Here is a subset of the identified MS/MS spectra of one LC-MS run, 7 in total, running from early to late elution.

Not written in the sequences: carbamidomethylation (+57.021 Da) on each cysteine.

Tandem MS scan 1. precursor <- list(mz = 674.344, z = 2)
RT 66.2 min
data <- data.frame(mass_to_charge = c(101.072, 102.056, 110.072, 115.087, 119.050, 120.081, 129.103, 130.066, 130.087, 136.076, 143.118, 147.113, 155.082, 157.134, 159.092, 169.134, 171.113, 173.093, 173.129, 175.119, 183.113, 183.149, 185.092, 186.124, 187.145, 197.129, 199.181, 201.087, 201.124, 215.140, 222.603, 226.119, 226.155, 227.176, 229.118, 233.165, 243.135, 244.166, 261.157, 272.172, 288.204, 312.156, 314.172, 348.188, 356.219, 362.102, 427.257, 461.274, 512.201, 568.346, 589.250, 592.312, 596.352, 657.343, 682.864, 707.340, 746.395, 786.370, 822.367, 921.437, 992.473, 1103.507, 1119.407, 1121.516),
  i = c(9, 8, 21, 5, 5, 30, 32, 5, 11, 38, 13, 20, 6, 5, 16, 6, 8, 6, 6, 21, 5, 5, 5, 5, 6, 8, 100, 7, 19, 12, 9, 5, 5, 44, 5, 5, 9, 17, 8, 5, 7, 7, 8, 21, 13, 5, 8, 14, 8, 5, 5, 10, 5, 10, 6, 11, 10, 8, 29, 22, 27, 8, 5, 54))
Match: LIEAVDN(+0.98)MLSNK
Match confidence: 0.99
PTMs: deamidation on N7; Calculated monoisotopic mass: 1346.6752 Da; Share of listed intensity explained: 63%; Species: Homo sapiens; Observed mass: 1346.673 Da
Peak assignments: imm(E) (102.056), y1-H2O (129.103), y1-NH3 (130.087), int AV-CO (143.118), y1 (147.113), int AV (171.113), int EA-CO (173.093), int LS-CO (173.129), int LS-H2O (183.113), a2 (199.181), int EA (201.087), int LS (201.124), int IE-CO (215.140), b2 (227.176), int IE (243.135), y2 (261.157), int IEA (314.172), y3 (348.188), b3 (356.219), int DN(+0.98)M (362.102), b4 (427.257), y4 (461.274), y5 (592.312), y6 (707.340), y7 (822.367), y8 (921.437), y9 (992.473), y10-H2O (1103.507), y10 (1121.516)

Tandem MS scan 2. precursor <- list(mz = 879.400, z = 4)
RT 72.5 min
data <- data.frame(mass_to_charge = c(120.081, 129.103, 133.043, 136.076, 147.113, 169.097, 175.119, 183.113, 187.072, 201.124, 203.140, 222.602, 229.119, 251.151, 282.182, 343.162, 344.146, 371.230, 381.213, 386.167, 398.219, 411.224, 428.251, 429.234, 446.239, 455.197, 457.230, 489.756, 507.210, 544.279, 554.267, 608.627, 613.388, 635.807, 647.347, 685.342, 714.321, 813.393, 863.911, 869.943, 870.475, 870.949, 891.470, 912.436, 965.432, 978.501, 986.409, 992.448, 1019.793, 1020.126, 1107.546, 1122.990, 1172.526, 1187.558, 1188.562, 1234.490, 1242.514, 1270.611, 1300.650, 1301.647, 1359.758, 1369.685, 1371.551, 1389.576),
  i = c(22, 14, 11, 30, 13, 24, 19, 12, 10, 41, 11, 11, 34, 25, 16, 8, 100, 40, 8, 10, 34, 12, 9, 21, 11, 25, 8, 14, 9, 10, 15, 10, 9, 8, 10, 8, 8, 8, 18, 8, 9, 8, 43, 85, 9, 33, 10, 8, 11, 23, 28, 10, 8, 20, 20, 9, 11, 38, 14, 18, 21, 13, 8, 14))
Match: IDDIYGDQHLVCTCPPMEVYESPFSEQKR picked at isotope +1
Match confidence: 0.90
PTMs: only the fixed ones; Calculated monoisotopic mass: 3512.5687 Da; Share of listed intensity explained: 63%; Species: Homo sapiens; Observed mass: 3513.571 Da (M+1 peak)
Peak assignments: imm(F) (120.081), imm(C(cam)) (133.043), imm(Y) (136.076), y1 (175.119), a2 (201.124), b2 (229.119), int HL (251.151), b3 (344.146), a4 (429.234), y7²⁺ (446.239), int PPME (455.197), b4 (457.230), y8²⁺ (489.756), int DDIY (507.210), int PPMEV (554.267), y15³⁺ (608.627), y10²⁺ (635.807), y5 (647.347), y11²⁺ (685.342), y14²⁺ (863.911), y7 (891.470), y15²⁺ (912.436), y24³⁺ (965.432), y8 (978.501), y16²⁺ (992.448), y25³⁺ (1019.793), y25³⁺ isotope (1020.126), y9 (1107.546), y18²⁺ (1122.990), y19²⁺ (1172.526), y10 (1270.611), y11 (1369.685)

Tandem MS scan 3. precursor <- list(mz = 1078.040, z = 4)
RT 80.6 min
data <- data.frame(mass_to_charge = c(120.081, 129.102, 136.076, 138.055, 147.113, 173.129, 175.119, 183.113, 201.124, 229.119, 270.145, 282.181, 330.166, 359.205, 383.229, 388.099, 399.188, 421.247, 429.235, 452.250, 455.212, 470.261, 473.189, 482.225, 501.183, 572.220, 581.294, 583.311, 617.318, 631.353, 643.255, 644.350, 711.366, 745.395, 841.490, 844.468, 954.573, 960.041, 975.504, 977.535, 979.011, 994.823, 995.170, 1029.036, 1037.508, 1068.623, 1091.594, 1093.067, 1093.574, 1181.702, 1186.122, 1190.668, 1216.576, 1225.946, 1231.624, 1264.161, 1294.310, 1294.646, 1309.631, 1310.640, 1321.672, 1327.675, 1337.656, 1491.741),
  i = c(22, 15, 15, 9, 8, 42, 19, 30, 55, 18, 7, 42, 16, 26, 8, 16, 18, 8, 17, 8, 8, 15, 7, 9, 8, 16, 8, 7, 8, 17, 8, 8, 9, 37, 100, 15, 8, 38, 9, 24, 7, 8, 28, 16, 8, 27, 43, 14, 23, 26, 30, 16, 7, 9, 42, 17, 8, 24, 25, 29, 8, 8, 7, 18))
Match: VTVESTPDLEKQPNEN(+0.98)GVSVQNENFEEIINLPIGSKPSR
Match confidence: 0.85
PTMs: deamidation on N16; Calculated monoisotopic mass: 4308.1398 Da; Share of listed intensity explained: 64%; Species: Homo sapiens; Observed mass: 4308.131 Da
Peak assignments: imm(F) (120.081), a2 (173.129), y1 (175.119), b2-H2O (183.113), b2 (201.124), int VE (229.119), b3-H2O (282.181), int TVE (330.166), y3 (359.205), y8²⁺ (421.247), b4 (429.235), int PDLE (455.212), int EIIN (470.261), int PDLEK (583.311), b6 (617.318), y6 (631.353), int PDLEKQ (711.366), y8 (841.490), y9 (954.573), y27³⁺ (994.823), y18²⁺ (1029.036), y28³⁺ (1037.508), y10 (1068.623), y19²⁺ (1093.067), y19²⁺ isotope (1093.574), y11 (1181.702), y21²⁺ (1186.122), y33³⁺ (1231.624), y23²⁺ (1264.161), y35³⁺ (1294.310), y35³⁺ isotope (1294.646), b12-NH3 (1310.640), y24²⁺ (1321.672), b12 (1327.675), y27²⁺ (1491.741)

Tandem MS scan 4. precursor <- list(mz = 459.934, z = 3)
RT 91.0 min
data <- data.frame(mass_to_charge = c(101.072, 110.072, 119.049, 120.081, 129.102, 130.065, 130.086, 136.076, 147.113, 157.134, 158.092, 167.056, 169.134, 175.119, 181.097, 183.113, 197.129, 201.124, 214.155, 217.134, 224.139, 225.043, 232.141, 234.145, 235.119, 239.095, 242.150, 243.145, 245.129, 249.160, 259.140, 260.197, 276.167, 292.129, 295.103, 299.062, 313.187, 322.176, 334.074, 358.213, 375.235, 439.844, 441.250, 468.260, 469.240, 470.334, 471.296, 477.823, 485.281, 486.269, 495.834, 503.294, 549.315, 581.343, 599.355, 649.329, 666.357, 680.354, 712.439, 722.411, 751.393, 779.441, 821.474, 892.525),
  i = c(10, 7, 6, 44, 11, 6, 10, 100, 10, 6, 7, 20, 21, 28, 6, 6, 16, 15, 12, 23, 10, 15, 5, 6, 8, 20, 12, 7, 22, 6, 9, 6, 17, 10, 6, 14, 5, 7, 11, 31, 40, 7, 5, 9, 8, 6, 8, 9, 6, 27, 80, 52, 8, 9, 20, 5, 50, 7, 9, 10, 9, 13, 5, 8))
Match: QLPFLLYQVTR
Match confidence: 0.99
PTMs: none; Calculated monoisotopic mass: 1376.7816 Da; Share of listed intensity explained: 63%; Species: Homo sapiens; Observed mass: 1376.780 Da
Peak assignments: a1 (101.072), imm(F) (120.081), imm(Y) (136.076), y1-NH3 (158.092), y1 (175.119), int VT-H2O (183.113), int VT (201.124), a2 (214.155), int PF-CO (217.134), b2-H2O (224.139), b2 (242.150), y4-H2O²⁺ (243.145), int PF (245.129), y2-NH3 (259.140), y2 (276.167), int YQ (292.129), b3-NH3 (322.176), y3-NH3 (358.213), y3 (375.235), b4-H2O (468.260), b4-NH3 (469.240), int LPFL (471.296), y4-H2O (485.281), b4 (486.269), y4 (503.294), b5-H2O (581.343), b5 (599.355), y5-NH3 (649.329), y5 (666.357), b6 (712.439), y6 (779.441), y7 (892.525)

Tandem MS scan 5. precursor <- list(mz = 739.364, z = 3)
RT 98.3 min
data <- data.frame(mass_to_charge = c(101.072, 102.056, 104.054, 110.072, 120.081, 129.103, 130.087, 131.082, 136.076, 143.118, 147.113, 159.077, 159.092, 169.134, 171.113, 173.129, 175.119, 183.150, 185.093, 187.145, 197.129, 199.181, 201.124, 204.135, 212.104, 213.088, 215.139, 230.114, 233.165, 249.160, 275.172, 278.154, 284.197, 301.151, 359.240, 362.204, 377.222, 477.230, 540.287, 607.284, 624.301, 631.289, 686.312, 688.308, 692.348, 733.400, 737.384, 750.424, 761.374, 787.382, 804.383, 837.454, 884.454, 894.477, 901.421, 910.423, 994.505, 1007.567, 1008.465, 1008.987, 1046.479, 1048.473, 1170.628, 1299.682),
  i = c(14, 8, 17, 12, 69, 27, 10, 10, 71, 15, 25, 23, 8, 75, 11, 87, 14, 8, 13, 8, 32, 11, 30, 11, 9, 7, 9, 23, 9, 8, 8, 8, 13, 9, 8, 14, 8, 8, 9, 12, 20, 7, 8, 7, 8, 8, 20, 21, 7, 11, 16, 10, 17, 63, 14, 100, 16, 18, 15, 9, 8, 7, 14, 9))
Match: SAAAGAMAGVMGAYLGSPIYMVK
Match confidence: 0.90
PTMs: none; Calculated monoisotopic mass: 2215.0840 Da; Share of listed intensity explained: 34%; Species: Homo sapiens; Observed mass: 2215.070 Da
Peak assignments: imm(M) (104.054), y1-H2O (129.103), y1-NH3 (130.087), a2 (131.082), imm(Y) (136.076), y1 (147.113), b2 (159.077), b3-H2O (212.104), b3 (230.114), b4 (301.151), y3 (377.222), y4 (540.287), b8 (631.289), b9 (688.308), y6-NH3 (733.400), y6 (750.424), b10 (787.382), y7 (837.454), y8 (894.477), y9 (1007.567), b13 (1046.479), y10 (1170.628)

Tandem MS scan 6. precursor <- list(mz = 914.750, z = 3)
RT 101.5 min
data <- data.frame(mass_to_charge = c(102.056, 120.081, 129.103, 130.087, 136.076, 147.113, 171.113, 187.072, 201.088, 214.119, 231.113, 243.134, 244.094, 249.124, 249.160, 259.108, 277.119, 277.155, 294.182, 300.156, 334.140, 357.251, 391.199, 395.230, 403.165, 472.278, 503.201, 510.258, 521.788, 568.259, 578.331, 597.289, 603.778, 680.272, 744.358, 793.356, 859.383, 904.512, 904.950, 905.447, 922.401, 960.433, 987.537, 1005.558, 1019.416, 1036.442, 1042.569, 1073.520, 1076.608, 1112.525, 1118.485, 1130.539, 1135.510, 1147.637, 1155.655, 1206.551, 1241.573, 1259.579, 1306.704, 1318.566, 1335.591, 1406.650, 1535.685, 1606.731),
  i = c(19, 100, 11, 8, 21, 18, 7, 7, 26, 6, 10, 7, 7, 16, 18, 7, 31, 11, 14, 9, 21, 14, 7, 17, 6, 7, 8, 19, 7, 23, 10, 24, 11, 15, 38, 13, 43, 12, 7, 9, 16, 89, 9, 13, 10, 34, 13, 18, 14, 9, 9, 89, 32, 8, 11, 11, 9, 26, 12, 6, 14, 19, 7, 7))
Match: IYNCELENVAEFEGLTDFSDTFK picked at isotope +1
Match confidence: 0.90
PTMs: only the fixed ones; Calculated monoisotopic mass: 2740.2214 Da; Share of listed intensity explained: 84%; Species: Homo sapiens; Observed mass: 2741.228 Da (M+1 peak)
Peak assignments: imm(E) (102.056), imm(F) (120.081), y1-H2O (129.103), y1-NH3 (130.087), imm(Y) (136.076), y1 (147.113), int VA (171.113), int EG (187.072), int AE (201.088), int NV (214.119), int TF-H2O (231.113), int EL (243.134), int EN (244.094), int TF (249.124), a2 (249.160), int EF-H2O (259.108), int EF (277.119), b2 (277.155), y2 (294.182), int VAE (300.156), int FEG (334.140), b3 (391.199), y3 (395.230), int CEL (403.165), y4 (510.258), y5 (597.289), b5 (680.272), y6 (744.358), b6 (793.356), y7 (859.383), b7 (922.401), y8 (960.433), b8-NH3 (1019.416), b8 (1036.442), y9 (1073.520), y10-H2O (1112.525), b9-NH3 (1118.485), y10 (1130.539), b9 (1135.510), b10 (1206.551), y11-H2O (1241.573), y11 (1259.579), b11-NH3 (1318.566), b11 (1335.591), y12 (1406.650), y13 (1535.685), y14 (1606.731)

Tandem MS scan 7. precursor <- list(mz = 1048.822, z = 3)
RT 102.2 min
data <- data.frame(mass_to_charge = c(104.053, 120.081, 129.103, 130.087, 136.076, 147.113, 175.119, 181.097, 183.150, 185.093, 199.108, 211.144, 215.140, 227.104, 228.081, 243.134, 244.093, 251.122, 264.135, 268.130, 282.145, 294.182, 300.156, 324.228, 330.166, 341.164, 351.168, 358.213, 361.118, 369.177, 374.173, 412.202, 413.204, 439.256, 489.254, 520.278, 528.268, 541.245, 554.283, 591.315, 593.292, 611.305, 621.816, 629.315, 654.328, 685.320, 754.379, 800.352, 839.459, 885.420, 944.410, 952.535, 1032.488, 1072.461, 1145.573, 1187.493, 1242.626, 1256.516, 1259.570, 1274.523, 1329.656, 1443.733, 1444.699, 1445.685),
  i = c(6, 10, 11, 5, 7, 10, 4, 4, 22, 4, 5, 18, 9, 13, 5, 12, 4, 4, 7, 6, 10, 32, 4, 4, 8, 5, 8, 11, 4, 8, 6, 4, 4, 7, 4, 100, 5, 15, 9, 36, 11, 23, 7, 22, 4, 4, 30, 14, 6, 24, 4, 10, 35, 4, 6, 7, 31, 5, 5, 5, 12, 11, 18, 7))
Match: LESPTTPLLDDMDGSQDSPIFMYAPEFK
Match confidence: 0.99
PTMs: none; Calculated monoisotopic mass: 3143.4355 Da; Share of listed intensity explained: 79%; Species: Homo sapiens; Observed mass: 3143.444 Da
Peak assignments: imm(M) (104.053), imm(F) (120.081), y1-H2O (129.103), y1-NH3 (130.087), imm(Y) (136.076), y1 (147.113), int PT-H2O (181.097), int PL-CO (183.150), int SP (185.093), int PT (199.108), int PL (211.144), a2 (215.140), int PE (227.104), b2 (243.134), int QD (244.093), int PTT-H2O (282.145), y2 (294.182), int PTT (300.156), int PLL (324.228), b3 (330.166), int PIF (358.213), y6-NH3²⁺ (369.177), int PEF (374.173), int DSPI (413.204), int PLLD (439.256), int PIFM (489.254), y4 (520.278), b5 (528.268), int PLLDD (554.283), y5 (591.315), b6-H2O (611.305), y10²⁺ (621.816), b6 (629.315), int PLLDDM (685.320), y6 (754.379), b8 (839.459), y7 (885.420), b9 (952.535), y8 (1032.488), y9 (1145.573), y10 (1242.626), y11 (1329.656)

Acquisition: Derived from Homo sapiens. Enzyme: trypsin. Fragmentation by HCD.